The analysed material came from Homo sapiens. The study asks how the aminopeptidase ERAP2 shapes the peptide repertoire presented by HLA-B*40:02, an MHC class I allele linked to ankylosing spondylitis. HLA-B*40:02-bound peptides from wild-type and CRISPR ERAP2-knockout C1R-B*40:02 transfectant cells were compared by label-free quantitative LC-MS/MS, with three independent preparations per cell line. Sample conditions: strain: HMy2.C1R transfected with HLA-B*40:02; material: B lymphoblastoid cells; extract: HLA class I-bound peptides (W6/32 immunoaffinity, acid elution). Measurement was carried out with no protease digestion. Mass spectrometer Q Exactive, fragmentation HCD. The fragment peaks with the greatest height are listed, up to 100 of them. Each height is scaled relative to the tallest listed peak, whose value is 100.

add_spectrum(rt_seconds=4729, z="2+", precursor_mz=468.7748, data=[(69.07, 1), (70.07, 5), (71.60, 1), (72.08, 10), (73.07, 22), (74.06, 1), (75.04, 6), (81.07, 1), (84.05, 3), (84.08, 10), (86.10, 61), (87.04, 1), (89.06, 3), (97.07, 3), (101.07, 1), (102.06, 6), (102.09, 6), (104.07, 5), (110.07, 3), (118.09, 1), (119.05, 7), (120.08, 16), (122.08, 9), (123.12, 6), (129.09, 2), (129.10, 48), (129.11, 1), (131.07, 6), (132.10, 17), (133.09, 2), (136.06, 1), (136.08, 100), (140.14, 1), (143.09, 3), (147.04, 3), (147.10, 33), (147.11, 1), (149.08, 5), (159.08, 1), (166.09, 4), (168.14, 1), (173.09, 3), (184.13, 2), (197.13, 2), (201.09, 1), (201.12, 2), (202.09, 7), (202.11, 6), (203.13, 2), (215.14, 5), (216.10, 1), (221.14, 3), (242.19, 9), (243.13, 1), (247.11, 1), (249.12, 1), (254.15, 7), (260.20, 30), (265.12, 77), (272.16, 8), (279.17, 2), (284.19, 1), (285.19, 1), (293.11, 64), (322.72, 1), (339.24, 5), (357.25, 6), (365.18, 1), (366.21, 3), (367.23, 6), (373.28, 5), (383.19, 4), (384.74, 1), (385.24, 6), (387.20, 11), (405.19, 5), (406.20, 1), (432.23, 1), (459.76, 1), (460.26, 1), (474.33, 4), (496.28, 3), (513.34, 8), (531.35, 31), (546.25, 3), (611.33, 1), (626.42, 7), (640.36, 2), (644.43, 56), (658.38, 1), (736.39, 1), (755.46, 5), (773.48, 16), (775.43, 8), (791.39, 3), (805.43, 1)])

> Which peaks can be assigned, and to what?
136.08 immonium Y
265.12 a2
293.11 b2
86.10 immonium L/I
644.43 y6
531.35 y5
260.20 y2
132.10 y1
773.48 y7
84.08 immonium K-NH3
242.19 y2-H2O
513.34 y5-H2O
272.16 internal IGT
626.42 y6-H2O
254.15 internal IGT-H2O
385.24 internal IGTI
102.06 immonium E
373.28 y3
215.14 internal TI
755.46 y7-H2O
474.33 y4
546.25 b5-H2O
84.05 immonium E-H2O
197.13 internal TI-H2O
74.06 immonium T
243.13 internal EI
406.20 b3
159.08 internal GT
460.26 p-NH3^2
459.76 p-H2O^2
322.72 y6^2

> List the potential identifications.
YEIGTIKL (very high)

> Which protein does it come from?
Oxidoreductase NAD-binding domain-containing protein 1 (OXNAD1, Q96HP4), residues 205 to 212.